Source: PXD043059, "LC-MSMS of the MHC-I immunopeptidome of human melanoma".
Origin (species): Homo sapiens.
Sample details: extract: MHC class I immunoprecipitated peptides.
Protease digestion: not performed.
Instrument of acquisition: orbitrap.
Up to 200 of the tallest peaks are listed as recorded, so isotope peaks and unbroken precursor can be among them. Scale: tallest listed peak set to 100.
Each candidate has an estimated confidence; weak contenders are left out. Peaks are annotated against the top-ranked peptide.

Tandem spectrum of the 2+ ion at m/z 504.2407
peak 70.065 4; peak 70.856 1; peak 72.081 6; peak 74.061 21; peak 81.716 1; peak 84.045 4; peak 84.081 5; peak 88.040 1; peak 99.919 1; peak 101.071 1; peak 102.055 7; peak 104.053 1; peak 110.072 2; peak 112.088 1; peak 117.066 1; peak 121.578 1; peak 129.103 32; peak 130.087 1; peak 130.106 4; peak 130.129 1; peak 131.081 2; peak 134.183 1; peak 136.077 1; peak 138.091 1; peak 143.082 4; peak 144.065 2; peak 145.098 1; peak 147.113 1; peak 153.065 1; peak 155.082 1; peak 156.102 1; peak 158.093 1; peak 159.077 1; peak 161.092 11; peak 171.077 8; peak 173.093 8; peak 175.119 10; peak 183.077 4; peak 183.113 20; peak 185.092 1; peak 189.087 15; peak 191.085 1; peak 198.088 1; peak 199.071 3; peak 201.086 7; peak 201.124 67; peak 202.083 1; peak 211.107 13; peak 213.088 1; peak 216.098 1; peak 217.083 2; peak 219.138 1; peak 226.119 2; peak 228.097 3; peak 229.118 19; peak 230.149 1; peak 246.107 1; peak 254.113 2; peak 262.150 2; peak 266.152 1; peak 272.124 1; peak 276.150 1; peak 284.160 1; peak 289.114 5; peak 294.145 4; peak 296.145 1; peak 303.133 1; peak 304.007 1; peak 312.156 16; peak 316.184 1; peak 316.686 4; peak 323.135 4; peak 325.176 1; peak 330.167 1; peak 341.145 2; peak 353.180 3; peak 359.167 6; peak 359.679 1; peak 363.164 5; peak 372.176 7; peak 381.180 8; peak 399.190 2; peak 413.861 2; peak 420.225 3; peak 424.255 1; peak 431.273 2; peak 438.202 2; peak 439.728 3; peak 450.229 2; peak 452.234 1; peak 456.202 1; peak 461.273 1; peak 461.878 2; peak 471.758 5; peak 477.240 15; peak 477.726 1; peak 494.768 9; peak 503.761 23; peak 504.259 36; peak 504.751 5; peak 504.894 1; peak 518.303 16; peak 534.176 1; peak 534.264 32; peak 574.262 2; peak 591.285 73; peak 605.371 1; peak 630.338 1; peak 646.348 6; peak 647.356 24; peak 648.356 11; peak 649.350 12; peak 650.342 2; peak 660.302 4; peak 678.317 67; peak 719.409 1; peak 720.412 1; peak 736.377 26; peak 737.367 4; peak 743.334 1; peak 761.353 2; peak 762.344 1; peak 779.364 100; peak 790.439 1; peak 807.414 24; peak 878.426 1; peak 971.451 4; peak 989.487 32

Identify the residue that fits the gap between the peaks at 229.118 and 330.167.
Measured gap 101.049 versus residue mass 101.048: a match to threonine (T).

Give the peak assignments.
779.36 y9, 591.29 y7, 678.32 y8, 201.12 a2, 534.26 y6, 74.06 immonium T, 229.12 b2, 312.16 b3-H2O, 477.24 y5, 189.09 internal TS, 211.11 b2-H2O, 161.09 internal TS-CO, 175.12 y1, 381.18 y9-H2O++, 171.08 internal TS-H2O, 102.06 a1, 72.08 immonium V, 660.30 y8-H2O, 84.05 immonium E-H2O, 228.10 internal TSG-H2O, 420.23 y4, 761.35 y9-H2O, 262.15 y2, 574.26 y7-NH3, 131.08 internal GT-CO, 399.19 b4-H2O, 330.17 b3, 878.43 y10, 456.20 b5-H2O, 762.34 y9-NH3, 296.15 y7++, 112.09 immonium R-NH3, 303.13 internal TSGG, 158.09 y1-NH3, 216.10 internal GGT, 246.11 internal TSG, 159.08 internal GT, 198.09 internal GGT-H2O, 202.08 internal SGG

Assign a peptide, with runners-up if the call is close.
EVTSGGGGTSR (very strong, 99%)